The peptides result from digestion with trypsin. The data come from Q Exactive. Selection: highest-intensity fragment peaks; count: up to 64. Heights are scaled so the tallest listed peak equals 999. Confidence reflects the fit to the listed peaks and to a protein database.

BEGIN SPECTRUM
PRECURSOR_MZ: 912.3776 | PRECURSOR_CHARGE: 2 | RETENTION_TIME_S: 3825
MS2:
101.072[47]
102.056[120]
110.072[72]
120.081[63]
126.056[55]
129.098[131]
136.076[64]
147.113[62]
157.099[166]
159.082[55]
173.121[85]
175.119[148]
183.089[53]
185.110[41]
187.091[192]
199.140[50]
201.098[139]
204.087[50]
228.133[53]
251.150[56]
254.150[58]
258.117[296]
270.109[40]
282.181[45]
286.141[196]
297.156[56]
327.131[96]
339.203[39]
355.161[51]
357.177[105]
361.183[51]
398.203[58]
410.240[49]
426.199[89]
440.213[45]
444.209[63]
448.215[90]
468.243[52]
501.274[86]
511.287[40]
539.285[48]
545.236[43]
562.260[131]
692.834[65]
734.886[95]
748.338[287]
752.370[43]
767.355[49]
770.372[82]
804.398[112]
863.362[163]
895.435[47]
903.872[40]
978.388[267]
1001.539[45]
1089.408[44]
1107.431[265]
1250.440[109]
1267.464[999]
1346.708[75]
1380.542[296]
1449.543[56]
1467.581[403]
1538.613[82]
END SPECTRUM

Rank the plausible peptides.
VGEASIC(+57.02)EDDWNSGER
Confidence: very strong, 99%

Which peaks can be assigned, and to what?
- 175.119: y1
- 361.183: y3
- 448.215: y4
- 562.260: y5
- 748.338: y6
- 863.362: y7
- 978.388: y8
- 1107.431: y9
- 1267.464: y10
- 1380.542: y11
- 1467.581: y12
- 1538.613: y13
- 157.099: b2
- 286.141: b3
- 357.177: b4
- 444.209: b5
- 545.236: y5-NH3
- 1089.408: y9-H2O
- 1250.440: y10-NH3
- 426.199: b5-H2O
- 539.285: b6-H2O
- 903.872: p-NH3(2+)
- 102.056: imm E

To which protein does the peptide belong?
Immunoglobulin heavy constant mu (IGHM, P01871), residues 285 to 300.

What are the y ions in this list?
y1, y3, y4, y5, y6, y7, y8, y9, y10, y11, y12 and y13.

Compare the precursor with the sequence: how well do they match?
The m/z should be 912.3787 in theory, so the error is -1.2 ppm.

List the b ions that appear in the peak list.
b2, b3, b4 and b5.